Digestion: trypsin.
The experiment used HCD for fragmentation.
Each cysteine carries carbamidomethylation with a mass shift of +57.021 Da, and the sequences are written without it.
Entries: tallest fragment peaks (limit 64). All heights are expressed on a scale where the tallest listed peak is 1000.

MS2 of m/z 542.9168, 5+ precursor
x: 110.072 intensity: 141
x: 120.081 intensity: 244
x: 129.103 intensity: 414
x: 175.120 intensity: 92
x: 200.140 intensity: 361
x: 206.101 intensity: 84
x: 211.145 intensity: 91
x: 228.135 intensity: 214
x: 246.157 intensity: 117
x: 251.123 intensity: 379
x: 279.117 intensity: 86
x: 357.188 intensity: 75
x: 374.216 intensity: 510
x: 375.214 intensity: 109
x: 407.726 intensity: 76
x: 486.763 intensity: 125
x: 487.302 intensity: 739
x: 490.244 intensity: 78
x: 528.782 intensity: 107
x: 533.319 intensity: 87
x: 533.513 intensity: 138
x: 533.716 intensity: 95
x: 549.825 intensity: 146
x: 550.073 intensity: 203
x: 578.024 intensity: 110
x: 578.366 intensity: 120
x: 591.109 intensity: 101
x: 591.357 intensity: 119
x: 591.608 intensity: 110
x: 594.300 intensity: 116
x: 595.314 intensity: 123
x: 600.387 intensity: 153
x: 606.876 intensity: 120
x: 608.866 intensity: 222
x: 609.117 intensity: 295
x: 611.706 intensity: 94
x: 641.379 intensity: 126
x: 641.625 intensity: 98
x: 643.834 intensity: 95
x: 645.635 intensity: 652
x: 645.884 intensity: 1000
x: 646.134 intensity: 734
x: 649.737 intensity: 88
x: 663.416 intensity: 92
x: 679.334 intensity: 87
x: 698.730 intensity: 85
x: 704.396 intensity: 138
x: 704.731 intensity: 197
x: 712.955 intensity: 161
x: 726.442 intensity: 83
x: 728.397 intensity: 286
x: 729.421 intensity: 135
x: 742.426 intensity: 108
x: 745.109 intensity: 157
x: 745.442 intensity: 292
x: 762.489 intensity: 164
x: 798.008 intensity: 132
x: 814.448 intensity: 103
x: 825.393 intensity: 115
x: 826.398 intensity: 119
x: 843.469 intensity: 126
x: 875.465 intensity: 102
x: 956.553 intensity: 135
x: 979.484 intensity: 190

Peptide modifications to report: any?
Modifications to report: none.

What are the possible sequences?
MFAKGTEITHAVVIKKLNEILQAR
Confidence: 0.99

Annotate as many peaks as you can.
487.30 is y4, 374.22 is y3, 251.12 is a2, 745.44 is y20^3+ iso1, 120.08 is Imm-F, 704.73 is b19^3+ iso1, 979.48 is b9, 762.49 is y13^2+, 712.96 is y12^2+, 745.11 is y20^3+, 600.39 is y5, 110.07 is Imm-H, 704.40 is b19^3+, 956.55 is y8, 729.42 is y6, 798.01 is y14^2+, 843.47 is y7, 606.88 is y10^2+, 246.16 is y2, 594.30 is b11^2+, 578.02 is y15^3+, 643.83 is b12^2+, 611.71 is y16^3+, 663.42 is y11^2+, 175.12 is y1, 279.12 is b2, 490.24 is b9^2+, 357.19 is y3-NH3

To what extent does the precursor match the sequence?
From the calculated m/z, 542.9146, an error of +4.1 ppm follows.

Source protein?
Eukaryotic translation initiation factor 3 subunit C-like protein (EIF3CL, B5ME19), residues 318 to 341 (not unique: other genes encoding it, 1).

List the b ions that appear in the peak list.
b2, b9, b11, b12 and b19.

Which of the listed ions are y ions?
y1, y2, y3, y4, y5, y6, y7, y8, y10, y11, y12, y13, y14, y15, y16 and y20.